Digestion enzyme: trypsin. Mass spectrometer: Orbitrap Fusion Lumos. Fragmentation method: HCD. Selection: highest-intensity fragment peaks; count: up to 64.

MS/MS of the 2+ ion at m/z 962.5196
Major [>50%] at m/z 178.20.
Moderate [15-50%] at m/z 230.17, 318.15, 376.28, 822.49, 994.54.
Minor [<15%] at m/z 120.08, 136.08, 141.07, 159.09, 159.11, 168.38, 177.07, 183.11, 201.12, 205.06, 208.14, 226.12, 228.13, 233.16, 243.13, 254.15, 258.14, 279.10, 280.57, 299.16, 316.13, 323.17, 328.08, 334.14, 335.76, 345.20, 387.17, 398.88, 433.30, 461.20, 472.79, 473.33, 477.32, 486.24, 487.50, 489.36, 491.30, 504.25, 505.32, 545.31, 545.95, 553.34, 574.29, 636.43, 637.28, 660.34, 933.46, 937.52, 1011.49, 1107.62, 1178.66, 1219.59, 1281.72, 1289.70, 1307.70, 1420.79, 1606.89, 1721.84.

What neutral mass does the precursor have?
Computed: 1923.025 Da. Method: (m/z − 1.00728) × 2.

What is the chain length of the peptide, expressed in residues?
Residue count: 16.

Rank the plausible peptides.
M(ox)GISVLEALGDGEFIK(tmt) 0.99

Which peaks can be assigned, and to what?
immonium F 120.08 | b2-CH4SO+ 141.07 | a2+ 177.07 | IS-H2O internal 183.11 | IS internal 201.12 | b2+ 205.06 | tag ion 230.17 | LE internal 243.13 | b3-CH4SO+ 254.15 | GIS internal 258.14 | b3+ 318.15 | GEF internal 334.14 | y1+ 376.28 | b4-H2O+ 387.17 | b5-H2O+ 486.24 | y2+ 489.36 | b5+ 504.25 | y8-H2O++ 545.31 | b6-CH4SO+ 553.34 | y3+ 636.43 | y5+ 822.49 | y6+ 937.52 | y7+ 994.54 | y8+ 1107.62 | y9+ 1178.66 | y10-H2O+ 1289.70 | y10+ 1307.70 | y11+ 1420.79 | y13+ 1606.89

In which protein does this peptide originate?
Phosphoenolpyruvate carboxykinase, cytosolic [GTP] (Pck1, Q9Z2V4), residues 176 to 191.

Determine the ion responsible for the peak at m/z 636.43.
The peak at m/z 636.43 comes from y3+, that is, the last 3 residues (FIK), charge 1+.

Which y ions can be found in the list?
y1, y2, y3, y5, y6, y7, y8, y9, y10, y11 and y13.